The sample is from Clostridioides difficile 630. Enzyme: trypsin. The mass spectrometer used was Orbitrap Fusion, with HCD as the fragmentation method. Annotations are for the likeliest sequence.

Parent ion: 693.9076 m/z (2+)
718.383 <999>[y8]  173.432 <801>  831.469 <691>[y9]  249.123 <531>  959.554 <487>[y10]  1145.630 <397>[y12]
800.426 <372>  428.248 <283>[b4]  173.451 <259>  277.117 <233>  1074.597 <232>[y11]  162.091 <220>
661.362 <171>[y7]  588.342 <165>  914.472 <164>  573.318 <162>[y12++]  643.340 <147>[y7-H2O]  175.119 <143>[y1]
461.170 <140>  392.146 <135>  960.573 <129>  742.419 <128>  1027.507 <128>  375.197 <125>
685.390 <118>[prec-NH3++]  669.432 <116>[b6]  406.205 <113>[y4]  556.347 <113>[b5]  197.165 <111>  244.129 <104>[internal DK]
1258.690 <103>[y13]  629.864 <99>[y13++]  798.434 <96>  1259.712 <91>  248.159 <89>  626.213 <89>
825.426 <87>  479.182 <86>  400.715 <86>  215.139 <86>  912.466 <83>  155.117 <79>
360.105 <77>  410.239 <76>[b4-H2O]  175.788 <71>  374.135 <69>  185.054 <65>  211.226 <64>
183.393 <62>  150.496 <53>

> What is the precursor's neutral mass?
1385.801 Da, which is the difference m/z − 1.00728 multiplied by 2.

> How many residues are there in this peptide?
Peptide length = 14 residues.

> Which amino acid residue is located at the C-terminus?
Residue: arginine (R).

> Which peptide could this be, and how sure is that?
  KLADKLGGVVGSSR	confident

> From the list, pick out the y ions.
y1, y4, y7, y8, y9, y10, y11, y12 and y13.

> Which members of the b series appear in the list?
b4, b5 and b6.

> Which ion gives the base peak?
The annotation at m/z 718.383 is y8, which stands for the last 8 residues (GGVVGSSR), charge 1+.

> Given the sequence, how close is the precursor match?
The m/z should be 693.9068 in theory, so the error is +1.1 ppm.